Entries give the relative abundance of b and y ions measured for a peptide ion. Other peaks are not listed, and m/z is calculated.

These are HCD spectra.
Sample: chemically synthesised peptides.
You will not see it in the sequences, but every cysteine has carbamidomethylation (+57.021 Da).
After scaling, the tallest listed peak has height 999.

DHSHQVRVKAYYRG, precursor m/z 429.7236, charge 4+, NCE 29
661.342 ... 22 = b11^2
629.304 ... 133 = y5
620.352 ... 422 = y10^2
558.267 ... 222 = y4
556.322 ... 200 = y9^2
544.291 ... 111 = b9^2
534.287 ... 44 = y13^3
506.788 ... 67 = y8^2
488.600 ... 999 = y12^3
477.184 ... 44 = b4
459.590 ... 266 = y11^3
441.230 ... 44 = b11^3
413.903 ... 44 = y10^3
395.204 ... 355 = y3
386.876 ... 111 = b10^3
363.197 ... 44 = b9^3
340.125 ... 44 = b3
315.156 ... 44 = y5^2
303.125 ... 44 = b5^2
279.637 ... 44 = y4^2
253.093 ... 422 = b2
239.096 ... 67 = b4^2

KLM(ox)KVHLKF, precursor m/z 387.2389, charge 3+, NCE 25
866.528 ... 100 = b7
771.488 ... 100 = y6
753.444 ... 90 = b6
643.393 ... 80 = y5
544.324 ... 270 = y4
517.317 ... 340 = b4
516.307 ... 999 = y8^2
497.815 ... 440 = b8^2
459.765 ... 390 = y7^2
433.768 ... 450 = b7^2
407.265 ... 200 = y3
377.226 ... 170 = b6^2
322.200 ... 90 = y5^2
308.696 ... 70 = b5^2
294.181 ... 260 = y2
272.666 ... 180 = y4^2
242.186 ... 210 = b2
166.086 ... 689 = y1

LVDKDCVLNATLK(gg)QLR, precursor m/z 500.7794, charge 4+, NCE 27
1057.611 ... 80 = y8
943.568 ... 80 = y7
872.531 ... 170 = y6
830.408 ... 150 = b7
772.914 ... 30 = y12^2
771.484 ... 290 = y5
658.399 ... 390 = y4
629.675 ... 370 = y15^3
596.653 ... 460 = y14^3
585.851 ... 110 = y9^2
564.790 ... 40 = b10^2
558.310 ... 999 = y13^3
529.309 ... 60 = y8^2
472.288 ... 90 = y7^2
436.769 ... 130 = y6^2
416.262 ... 220 = y3
415.707 ... 30 = b7^2
386.245 ... 110 = y5^2
366.173 ... 30 = b6^2
329.703 ... 60 = y4^2
288.203 ... 110 = y2
213.160 ... 320 = b2
175.119 ... 90 = y1

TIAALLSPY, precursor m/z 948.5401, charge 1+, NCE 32
670.413 ... 90 = b7
583.381 ... 110 = b6
470.297 ... 559 = b5
366.166 ... 280 = y3
357.213 ... 999 = b4
286.176 ... 470 = b3
279.134 ... 729 = y2
215.139 ... 210 = b2
182.081 ... 50 = y1

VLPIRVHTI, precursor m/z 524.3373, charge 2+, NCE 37
948.599 ... 30 = y8
835.515 ... 999 = y7
815.525 ... 30 = b7
738.462 ... 70 = y6
625.378 ... 50 = y5
579.398 ... 20 = b5
418.261 ... 170 = y7^2
370.208 ... 30 = y3
310.213 ... 20 = b3
233.150 ... 100 = y2
213.160 ... 70 = b2
132.102 ... 60 = y1

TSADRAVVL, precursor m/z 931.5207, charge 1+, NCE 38
800.426 ... 320 = b8
701.358 ... 280 = b7
602.289 ... 150 = b6
557.377 ... 999 = y5
531.252 ... 799 = b5
375.151 ... 160 = b4
260.124 ... 90 = b3
231.170 ... 110 = y2
189.087 ... 270 = b2

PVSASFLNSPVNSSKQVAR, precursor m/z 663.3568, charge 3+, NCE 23
946.005 ... 55 = y18^2
896.471 ... 999 = y17^2
852.955 ... 166 = y16^2
817.436 ... 222 = y15^2
773.920 ... 166 = y14^2
700.386 ... 166 = y13^2
643.844 ... 166 = y12^2
586.823 ... 55 = y11^2
355.198 ... 55 = b4
284.160 ... 55 = b3
197.128 ... 278 = b2

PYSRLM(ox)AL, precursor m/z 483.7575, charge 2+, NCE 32
869.455 ... 999 = y7
835.413 ... 82 = b7
764.376 ... 113 = b6
706.392 ... 865 = y6
619.360 ... 31 = y5
617.341 ... 41 = b5
504.257 ... 103 = b4
418.210 ... 113 = b7^2
382.692 ... 360 = b6^2
350.174 ... 41 = y3
309.174 ... 31 = b5^2
261.123 ... 134 = b2
252.632 ... 31 = b4^2
203.139 ... 93 = y2
132.102 ... 175 = y1

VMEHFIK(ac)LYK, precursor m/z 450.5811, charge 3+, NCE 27
1119.620 ... 10 = y8
990.577 ... 60 = y7
927.476 ... 20 = b7
853.518 ... 220 = y6
706.450 ... 110 = y5
644.286 ... 20 = b5
625.834 ... 999 = y9^2
593.366 ... 140 = y4
560.313 ... 220 = y8^2
497.218 ... 20 = b4
495.792 ... 440 = y7^2
464.241 ... 10 = b7^2
427.263 ... 10 = y6^2
423.260 ... 50 = y3
310.176 ... 90 = y2
231.116 ... 30 = b2
147.113 ... 70 = y1

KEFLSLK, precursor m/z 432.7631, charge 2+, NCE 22
736.424 ... 999 = y6
718.413 ... 240 = b6
607.381 ... 509 = y5
605.329 ... 60 = b5
518.297 ... 30 = b4
460.313 ... 50 = y4
405.213 ... 20 = b3
347.229 ... 90 = y3
260.197 ... 60 = y2
258.145 ... 30 = b2
147.113 ... 250 = y1

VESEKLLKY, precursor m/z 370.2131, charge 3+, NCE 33
880.514 ... 50 = y7
793.482 ... 80 = y6
664.439 ... 250 = y5
536.344 ... 170 = y4
505.282 ... 50 = y8^2
440.761 ... 170 = y7^2
423.260 ... 240 = y3
332.723 ... 90 = y5^2
316.150 ... 50 = b3
310.176 ... 859 = y2
229.118 ... 250 = b2
182.081 ... 999 = y1

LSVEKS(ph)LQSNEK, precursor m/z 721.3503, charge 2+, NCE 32
1142.509 ... 120 = y9
1013.466 ... 190 = y8
965.470 ... 140 = b8
885.371 ... 480 = y7
718.373 ... 559 = y6
664.808 ... 609 = y11^2
621.292 ... 509 = y10^2
605.289 ... 450 = y5
557.329 ... 210 = b5
477.230 ... 999 = y4
429.234 ... 360 = b4
390.198 ... 320 = y3
276.155 ... 280 = y2
201.123 ... 799 = b2
147.113 ... 509 = y1

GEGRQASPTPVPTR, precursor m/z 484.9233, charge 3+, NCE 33
884.422 ... 70 = b9
783.374 ... 10 = b8
767.441 ... 110 = y7
686.322 ... 370 = b7
670.388 ... 60 = y6
633.849 ... 30 = y12^2
599.290 ... 100 = b6
569.341 ... 999 = y5
528.253 ... 30 = b5
472.288 ... 90 = y4
442.715 ... 30 = b9^2
400.194 ... 30 = b4
392.191 ... 80 = b8^2
384.224 ... 10 = y7^2
373.219 ... 500 = y3
343.664 ... 30 = b7^2
285.174 ... 100 = y5^2
276.167 ... 10 = y2
187.113 ... 30 = y3^2
187.071 ... 40 = b2
175.119 ... 110 = y1

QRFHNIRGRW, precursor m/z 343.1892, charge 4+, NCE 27
569.294 ... 43 = b4
543.291 ... 217 = y8^2
469.757 ... 369 = y7^2
432.235 ... 130 = b3
418.220 ... 130 = y3
414.564 ... 217 = y9^3
401.228 ... 999 = y6^2
389.220 ... 87 = b9^3
362.530 ... 109 = y8^3
344.206 ... 217 = y5^2
342.172 ... 43 = b5^2
313.507 ... 152 = y7^3
287.664 ... 22 = y4^2
285.167 ... 65 = b2
205.097 ... 22 = y1